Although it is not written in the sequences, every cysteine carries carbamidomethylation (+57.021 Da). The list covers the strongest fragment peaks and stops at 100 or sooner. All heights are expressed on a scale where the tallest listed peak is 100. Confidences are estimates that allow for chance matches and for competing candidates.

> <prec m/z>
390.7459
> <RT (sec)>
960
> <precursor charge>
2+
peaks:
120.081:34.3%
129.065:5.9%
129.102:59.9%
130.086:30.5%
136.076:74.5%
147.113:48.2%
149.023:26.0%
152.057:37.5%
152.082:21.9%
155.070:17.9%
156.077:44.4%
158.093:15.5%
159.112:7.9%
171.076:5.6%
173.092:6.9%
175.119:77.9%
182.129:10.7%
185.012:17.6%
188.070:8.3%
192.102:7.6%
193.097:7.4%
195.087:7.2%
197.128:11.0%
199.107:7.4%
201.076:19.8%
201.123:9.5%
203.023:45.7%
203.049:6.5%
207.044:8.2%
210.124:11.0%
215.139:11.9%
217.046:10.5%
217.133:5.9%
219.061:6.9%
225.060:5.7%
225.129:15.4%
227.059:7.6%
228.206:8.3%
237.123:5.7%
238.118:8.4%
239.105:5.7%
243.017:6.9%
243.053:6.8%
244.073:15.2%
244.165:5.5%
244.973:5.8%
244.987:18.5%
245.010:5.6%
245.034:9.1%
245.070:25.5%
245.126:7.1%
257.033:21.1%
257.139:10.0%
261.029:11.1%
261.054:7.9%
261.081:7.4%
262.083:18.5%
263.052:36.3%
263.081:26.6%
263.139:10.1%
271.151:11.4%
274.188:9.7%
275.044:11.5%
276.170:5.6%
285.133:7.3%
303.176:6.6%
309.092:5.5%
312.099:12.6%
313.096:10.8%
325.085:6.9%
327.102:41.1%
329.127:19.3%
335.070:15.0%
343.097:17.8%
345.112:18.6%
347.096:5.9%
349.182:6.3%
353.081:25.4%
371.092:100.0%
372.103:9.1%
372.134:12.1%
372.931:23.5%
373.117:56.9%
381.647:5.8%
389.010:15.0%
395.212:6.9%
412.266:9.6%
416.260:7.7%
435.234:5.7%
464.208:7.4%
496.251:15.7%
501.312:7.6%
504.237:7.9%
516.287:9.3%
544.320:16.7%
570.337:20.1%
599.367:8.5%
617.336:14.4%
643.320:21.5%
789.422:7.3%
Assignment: KAGHLVR
ID confidence: 0.65
Next best: something else, probability 0.35
Measured neutral mass: 779.477 Da
Interpreted peaks: y1 175.12; y2 274.19; y1-NH3 158.09; b2-H2O 182.13

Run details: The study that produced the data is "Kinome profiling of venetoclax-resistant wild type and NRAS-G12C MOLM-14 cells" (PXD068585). Sample species: Homo sapiens. Sample details: strain: MOLM-14; material: cells; genotype: NRAS G12C; extract: multiplexed kinase inhibitor bead enrichment. Digestion enzyme: trypsin. Spectra from Q Exactive HF, fragmentation method HCD.